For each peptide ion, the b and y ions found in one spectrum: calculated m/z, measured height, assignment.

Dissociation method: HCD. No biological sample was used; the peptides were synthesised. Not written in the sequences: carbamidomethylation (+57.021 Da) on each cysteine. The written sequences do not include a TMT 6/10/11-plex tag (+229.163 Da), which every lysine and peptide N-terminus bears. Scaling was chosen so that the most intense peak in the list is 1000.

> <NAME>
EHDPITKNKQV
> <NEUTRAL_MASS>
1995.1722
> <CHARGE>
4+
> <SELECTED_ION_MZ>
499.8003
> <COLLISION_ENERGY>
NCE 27
M/Z int assignment
118.086 20 y1+
246.145 30 y2+
248.639 210 b2++
306.153 950 b3++
354.679 300 b4++
359.213 40 b1+
411.221 180 b5++
427.252 80 b7+++
462.634 750 y8+++
465.266 30 b8+++
496.272 170 b2+
500.977 50 y9+++
537.855 190 y5++
584.352 150 b9+++
588.379 1000 y6++
611.299 580 b3+
644.921 150 y7++
693.448 1000 y8++
708.351 50 b4+
717.446 100 y4+
750.961 70 y9++

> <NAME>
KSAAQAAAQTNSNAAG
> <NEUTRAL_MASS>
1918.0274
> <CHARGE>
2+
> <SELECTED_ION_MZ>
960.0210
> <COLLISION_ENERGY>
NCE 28
M/Z int assignment
579.356 70 b8++
587.428 40 b1+
634.279 60 y7+
643.385 80 b9++
693.909 200 b10++
750.930 190 b11++
762.338 40 y8+
794.446 230 b12++
851.468 390 b13++
886.986 1000 b14++
922.505 660 b15++
944.593 70 b5+
1015.630 70 b6+
1086.667 160 b7+
1157.704 110 b8+
1285.763 120 b9+
1386.811 70 b10+

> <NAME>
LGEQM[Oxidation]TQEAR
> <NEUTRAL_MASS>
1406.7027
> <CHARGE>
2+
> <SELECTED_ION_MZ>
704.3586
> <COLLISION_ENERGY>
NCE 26
M/Z int assignment
175.119 290 y1+
246.156 1000 y2+
343.254 400 b1+
503.257 90 y4+
529.318 340 b3+
657.377 130 b4+
804.412 100 b5+
879.399 260 y7+
905.460 60 b6+
1008.441 70 y8+
1033.519 140 b7+
1065.463 380 y9+
1162.561 700 b8+
1233.598 210 b9+

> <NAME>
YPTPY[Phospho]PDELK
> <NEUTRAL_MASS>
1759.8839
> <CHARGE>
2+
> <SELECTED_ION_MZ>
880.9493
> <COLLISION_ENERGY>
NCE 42
M/Z int assignment
376.276 640 y1+
393.234 1000 b1+
415.745 30 y5++
489.360 270 y2+
490.286 110 b2+
585.786 40 y7++
591.334 190 b3+
618.402 320 y3+
733.429 60 y4+
830.482 410 y5+
931.416 10 b5+
1170.565 50 y7+

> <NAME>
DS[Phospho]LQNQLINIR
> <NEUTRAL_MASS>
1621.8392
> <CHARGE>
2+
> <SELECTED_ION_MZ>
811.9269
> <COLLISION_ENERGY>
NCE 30
M/Z int assignment
175.119 520 y1+
288.203 230 y2+
345.197 1000 b1+
402.246 410 y3+
512.195 350 b2+
515.330 210 y4+
628.414 200 y5+
753.338 240 b4+
870.516 340 y7+
995.440 220 b6+
998.574 310 y8+
1108.524 140 b7+
1111.658 680 y9+
1221.608 190 b8+
1278.657 280 y10+
1448.735 110 b10+

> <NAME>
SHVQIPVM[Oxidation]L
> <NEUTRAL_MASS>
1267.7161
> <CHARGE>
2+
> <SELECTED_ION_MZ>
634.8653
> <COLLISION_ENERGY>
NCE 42
M/Z int assignment
279.137 430 y2+
317.202 150 b1+
341.198 1000 b4++
378.206 60 y3+
397.740 180 b5++
446.266 20 b6++
454.261 740 b2+
475.258 100 y4+
553.330 710 b3+
681.388 760 b4+
794.472 130 b5+
891.525 10 b6+

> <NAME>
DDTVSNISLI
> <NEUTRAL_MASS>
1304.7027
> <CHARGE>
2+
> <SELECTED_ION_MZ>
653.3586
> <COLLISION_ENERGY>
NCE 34
M/Z int assignment
132.102 60 y1+
245.186 260 y2+
345.197 100 b1+
460.224 150 b2+
561.272 330 b3+
660.340 680 b4+
747.372 330 b5+
861.415 1000 b6+
974.499 200 b7+
1061.531 190 b8+

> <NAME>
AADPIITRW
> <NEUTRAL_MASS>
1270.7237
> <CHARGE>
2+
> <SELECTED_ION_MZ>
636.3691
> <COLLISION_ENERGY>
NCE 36
M/Z int assignment
205.097 20 y1+
301.207 90 b1+
361.198 20 y2+
372.244 80 b2+
462.246 20 y3+
487.271 1000 b3+
534.324 50 b8++
584.324 100 b4+
697.408 250 b5+
785.467 980 y6+
810.492 90 b6+
911.540 40 b7+

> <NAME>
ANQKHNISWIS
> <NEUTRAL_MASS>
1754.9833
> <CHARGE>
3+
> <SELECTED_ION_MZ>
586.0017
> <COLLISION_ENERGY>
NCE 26
M/Z int assignment
106.050 26 y1+
219.134 237 y2+
405.213 53 y3+
450.787 158 b4++
519.316 316 b5++
576.338 421 b6++
632.880 790 b7++
676.396 974 b8++
769.436 1000 b9++
825.978 79 b10++